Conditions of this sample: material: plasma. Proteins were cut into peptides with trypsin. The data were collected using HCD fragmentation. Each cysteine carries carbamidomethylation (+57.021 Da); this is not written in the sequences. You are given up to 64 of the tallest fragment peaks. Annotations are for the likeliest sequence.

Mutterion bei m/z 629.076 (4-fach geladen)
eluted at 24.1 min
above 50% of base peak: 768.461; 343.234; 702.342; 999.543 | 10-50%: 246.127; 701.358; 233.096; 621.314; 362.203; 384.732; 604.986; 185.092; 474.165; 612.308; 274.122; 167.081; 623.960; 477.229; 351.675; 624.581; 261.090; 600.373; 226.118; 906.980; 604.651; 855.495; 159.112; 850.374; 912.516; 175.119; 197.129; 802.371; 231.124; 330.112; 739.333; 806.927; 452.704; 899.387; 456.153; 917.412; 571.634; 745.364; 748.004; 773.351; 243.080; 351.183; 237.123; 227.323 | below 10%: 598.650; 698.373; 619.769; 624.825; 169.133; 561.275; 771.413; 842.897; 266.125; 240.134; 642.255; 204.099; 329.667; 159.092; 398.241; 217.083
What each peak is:
362.203  y4
477.229  y5 +N[+0.9840]
702.342  y7 +PQ
351.675  y7(2+)
771.413  y14(2+)
806.927  y15(2+) +A
274.122  b2 +CL
802.371  b7
571.634  b15(3+)
604.651  b16(3+) +V
612.308  b5-H2O
246.127  a2
624.581  prec-H2O(4+)
624.825  prec-NH3(4+)
604.986  b16(3+) iso1
Rank 1: CLVEKGDVAFVKHQTVPQN[+0.9840]TGGK [0.55]
Precursor neutral mass: 2512.275 Da